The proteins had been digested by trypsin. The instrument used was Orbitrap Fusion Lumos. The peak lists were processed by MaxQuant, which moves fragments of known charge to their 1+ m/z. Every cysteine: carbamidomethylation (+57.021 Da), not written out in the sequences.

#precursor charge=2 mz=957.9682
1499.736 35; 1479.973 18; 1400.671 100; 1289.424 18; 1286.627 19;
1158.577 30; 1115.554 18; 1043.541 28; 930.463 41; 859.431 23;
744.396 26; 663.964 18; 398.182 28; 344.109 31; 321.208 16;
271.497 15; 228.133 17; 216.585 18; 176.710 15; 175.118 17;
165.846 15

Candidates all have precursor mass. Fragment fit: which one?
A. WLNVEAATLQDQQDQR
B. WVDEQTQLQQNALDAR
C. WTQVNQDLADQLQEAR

Answer: C
Matching the b and y ions to the spectrum gives 1 for A, 1 for B and 9 for C.

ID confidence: near certain, 99%
Fragment matches: y1 (175.118), y6 (744.396), y7 (859.431), y8 (930.463), y9 (1043.541), y10 (1158.577), y11 (1286.627), y12 (1400.671), y13 (1499.736), b3-H2O (398.182), internal-QV (228.133)